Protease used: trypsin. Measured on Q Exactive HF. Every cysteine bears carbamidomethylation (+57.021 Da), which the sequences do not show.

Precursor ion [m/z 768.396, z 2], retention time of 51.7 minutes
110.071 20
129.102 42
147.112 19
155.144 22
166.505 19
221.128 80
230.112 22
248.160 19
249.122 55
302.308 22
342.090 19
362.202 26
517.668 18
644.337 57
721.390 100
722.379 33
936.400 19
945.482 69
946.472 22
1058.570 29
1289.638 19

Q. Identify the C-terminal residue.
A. Residue: lysine (K).

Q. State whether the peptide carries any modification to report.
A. No reportable modification.

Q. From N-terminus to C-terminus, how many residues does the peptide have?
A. It has 13 residues.

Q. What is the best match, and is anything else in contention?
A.
#1 TFTQISHPYVNTK (prob. 99%)

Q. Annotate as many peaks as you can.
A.
* 147.112 = y1
* 248.160 = y2
* 362.202 = y3
* 721.390 = y6
* 945.482 = y8
* 1058.570 = y9
* 644.337 = y11^2+
* 249.122 = b2
* 129.102 = y1-18
* 221.128 = a2
* 230.112 = int. TQ
* 110.071 = imm(H)

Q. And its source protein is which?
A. Hydroxymethylpyrimidine/phosphomethylpyrimidine kinase (BATR1942_03500, A0ABM5LUY3), residues 194 to 206.

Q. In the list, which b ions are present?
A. b2.

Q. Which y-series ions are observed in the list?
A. y1, y2, y3, y6, y8, y9 and y11.